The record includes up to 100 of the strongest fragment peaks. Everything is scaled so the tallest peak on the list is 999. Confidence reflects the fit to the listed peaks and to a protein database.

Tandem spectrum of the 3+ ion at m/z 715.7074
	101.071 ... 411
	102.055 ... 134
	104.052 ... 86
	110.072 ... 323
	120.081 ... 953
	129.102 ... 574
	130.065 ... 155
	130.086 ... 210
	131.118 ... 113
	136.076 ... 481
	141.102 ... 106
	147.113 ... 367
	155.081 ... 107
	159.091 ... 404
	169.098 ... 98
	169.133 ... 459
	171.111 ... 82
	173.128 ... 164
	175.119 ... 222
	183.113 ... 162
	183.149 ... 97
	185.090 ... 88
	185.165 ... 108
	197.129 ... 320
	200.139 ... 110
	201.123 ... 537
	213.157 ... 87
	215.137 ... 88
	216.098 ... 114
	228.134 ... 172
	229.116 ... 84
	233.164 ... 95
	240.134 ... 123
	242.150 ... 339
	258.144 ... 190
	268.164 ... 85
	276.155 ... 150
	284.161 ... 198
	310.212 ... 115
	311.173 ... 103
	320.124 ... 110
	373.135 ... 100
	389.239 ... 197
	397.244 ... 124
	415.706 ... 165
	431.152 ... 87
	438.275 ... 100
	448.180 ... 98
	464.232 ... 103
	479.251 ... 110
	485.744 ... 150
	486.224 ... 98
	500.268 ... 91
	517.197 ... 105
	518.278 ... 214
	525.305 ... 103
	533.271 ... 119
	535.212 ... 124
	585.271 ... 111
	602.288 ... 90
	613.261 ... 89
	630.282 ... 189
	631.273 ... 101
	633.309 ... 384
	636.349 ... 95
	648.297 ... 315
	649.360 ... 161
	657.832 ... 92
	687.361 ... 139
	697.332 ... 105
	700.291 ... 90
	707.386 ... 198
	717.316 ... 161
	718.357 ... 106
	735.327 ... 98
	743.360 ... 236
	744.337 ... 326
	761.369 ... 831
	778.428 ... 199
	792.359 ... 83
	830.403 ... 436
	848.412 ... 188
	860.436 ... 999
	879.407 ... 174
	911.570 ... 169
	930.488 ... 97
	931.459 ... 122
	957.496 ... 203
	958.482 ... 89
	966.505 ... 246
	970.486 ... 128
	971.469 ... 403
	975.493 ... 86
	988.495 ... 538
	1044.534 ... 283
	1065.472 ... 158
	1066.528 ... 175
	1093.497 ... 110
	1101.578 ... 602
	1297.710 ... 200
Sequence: ISQGFDISPVLQVQDELEK
P(correct): 0.98
Elemental formula: C95H153N23O33; Theoretical neutral mass: 2144.1001 Da; Matched intensity: 60%; Backbone bonds with an ion: 12 of 18; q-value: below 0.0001; Protein's organism: Mus musculus; Residues the ladder does not order: I1-S2, Q3-F5, I7-S8, P9-V10, V13-Q14
Fragment ions: imm. Q at 101.07; imm. E at 102.06; imm. F at 120.08; y1-H2O at 129.10; y1-NH3 at 130.09; y1 at 147.11; PV-CO internal at 169.13; a2 at 173.13; b2-H2O at 183.11; SP internal at 185.09; VL-CO internal at 185.17; PV internal at 197.13; QV-CO internal at 200.14; b2 at 201.12; VL internal at 213.16; SQ internal at 216.10; QV internal at 228.13; DI internal at 229.12; LQ internal at 242.15; y2-H2O at 258.14; y2 at 276.16; SPV internal at 284.16; PVL internal at 310.21; b3-H2O at 311.17; GFD internal at 320.12; QDE internal at 373.14; y3 at 389.24; ISPV internal at 397.24; QGFD internal at 448.18; y8-H2O++ at 485.74; y4-H2O at 500.27; y4 at 518.28; b5 at 533.27; b6-H2O at 630.28; b6-NH3 at 631.27; y5 at 633.31; b6 at 648.30; y6-NH3 at 744.34; b8-H2O at 830.40; b8 at 848.41; y7 at 860.44; y8-H2O at 970.49; y8-NH3 at 971.47; y8 at 988.50; b10 at 1044.53; y9 at 1101.58; y11 at 1297.71
Probably mixed in: VGSHPEGGASWLSTAANFLSR (3+), giving y1 at 175.12; y5 at 636.35; y6 at 707.39; b9 at 792.36; y9 at 966.51; b11 at 1065.47

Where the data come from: The origin of the sample is Mus musculus. Sample conditions: genotype: wild type; material: kidney; extract: integral membrane fraction (carbonate-extracted); time: adult. For digestion, trypsin was used.